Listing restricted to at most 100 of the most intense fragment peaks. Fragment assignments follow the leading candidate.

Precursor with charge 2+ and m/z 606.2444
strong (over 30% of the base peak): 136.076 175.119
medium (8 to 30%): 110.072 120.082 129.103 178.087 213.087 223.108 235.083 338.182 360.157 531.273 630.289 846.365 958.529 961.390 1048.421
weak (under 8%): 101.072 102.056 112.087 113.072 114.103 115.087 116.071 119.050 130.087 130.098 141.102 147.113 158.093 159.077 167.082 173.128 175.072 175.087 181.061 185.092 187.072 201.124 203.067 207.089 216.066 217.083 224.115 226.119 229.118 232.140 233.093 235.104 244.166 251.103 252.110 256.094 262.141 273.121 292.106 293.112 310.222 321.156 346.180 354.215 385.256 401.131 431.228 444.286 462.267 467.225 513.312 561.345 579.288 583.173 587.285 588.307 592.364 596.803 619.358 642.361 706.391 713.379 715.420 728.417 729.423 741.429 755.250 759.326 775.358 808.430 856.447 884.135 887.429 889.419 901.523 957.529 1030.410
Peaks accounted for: imm(Y) at 136.076, y_1 at 175.119, a_2 at 223.108, y_6 at 846.365, y_8 at 1048.421, y_2 at 338.182, y_7 at 961.390, y_4 at 630.289, y_1-NH3 at 158.093, y_5 at 759.326, b_2 at 251.103, internal EY at 293.112, y_3 at 467.225, imm(R-NH3) at 112.087, y_8-H2O at 1030.410, y_2-NH3 at 321.156, internal SD-CO at 175.072, internal SD at 203.067, b_2-H2O at 233.093, imm(E) at 102.056, internal SE at 217.083
Match: YSDSEYEYR
Conf.: firm, 99%
Modifications: none
Elemental formula: C53H70N12O21
Monoisotopic mass: 1210.4778 Da
Error: -3.0 ppm
Share of listed intensity explained: 54%
Bonds covered: 8 of 8
Species: Neurospora crassa
Neutral mass: 1210.474 Da
Stretches of unproven order: none

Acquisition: The biological material was derived from Neurospora crassa. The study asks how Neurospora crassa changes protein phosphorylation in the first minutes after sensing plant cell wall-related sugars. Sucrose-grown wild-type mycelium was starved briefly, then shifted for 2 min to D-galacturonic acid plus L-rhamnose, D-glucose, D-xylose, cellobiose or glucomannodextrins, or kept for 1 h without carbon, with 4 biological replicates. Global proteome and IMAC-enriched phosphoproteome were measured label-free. Proteins were cut into peptides with trypsin. Measured on Q Exactive.